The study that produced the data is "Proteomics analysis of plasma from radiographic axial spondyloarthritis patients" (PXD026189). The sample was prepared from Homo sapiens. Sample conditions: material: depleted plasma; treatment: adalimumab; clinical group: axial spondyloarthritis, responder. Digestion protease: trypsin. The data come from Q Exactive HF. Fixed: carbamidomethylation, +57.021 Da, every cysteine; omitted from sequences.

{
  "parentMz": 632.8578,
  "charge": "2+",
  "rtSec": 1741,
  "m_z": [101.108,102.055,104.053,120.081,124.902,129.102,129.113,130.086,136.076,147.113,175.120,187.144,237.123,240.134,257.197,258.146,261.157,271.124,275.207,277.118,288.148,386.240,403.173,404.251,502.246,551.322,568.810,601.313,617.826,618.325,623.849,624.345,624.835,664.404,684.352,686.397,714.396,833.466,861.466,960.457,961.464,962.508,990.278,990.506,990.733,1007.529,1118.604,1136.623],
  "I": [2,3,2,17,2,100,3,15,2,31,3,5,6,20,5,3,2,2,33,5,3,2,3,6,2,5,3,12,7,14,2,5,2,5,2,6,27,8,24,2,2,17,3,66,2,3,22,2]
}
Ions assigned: 101.108 = Imm-K, 102.055 = Imm-E, 104.053 = Imm-M, 120.081 = Imm-F, 129.102 = y1-H2O, 129.113 = Imm-R, 130.086 = y1-NH3, 147.113 = y1, 240.134 = int(EK-H2O), 257.197 = y2-H2O, 258.146 = int(EK), 271.124 = b2-NH3, 275.207 = y2, 277.118 = int(FE), 288.148 = b2, 386.240 = y3-H2O, 403.173 = b3, 404.251 = y3, 502.246 = b4, 551.322 = y4, 601.313 = b5, 623.849 = precursor-H2O^2, 624.345 = precursor-NH3^2, 664.404 = y5, 686.397 = a6, 714.396 = b6, 833.466 = a7, 861.466 = b7, 962.508 = a8, 990.506 = b8, 1118.604 = b9
Ranked matches: {"MRDVVLFEKK": "almost certain"}
Elemental formula: C57H97N15O15S
Precursor mass error: +0.1 ppm
Matched intensity: 88%
Bonds covered: 8 of 9
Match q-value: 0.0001
Source protein: Plasminogen (PLG, P00747)
Neutral mass: 1263.701 Da
Order taken from the database: M1-R2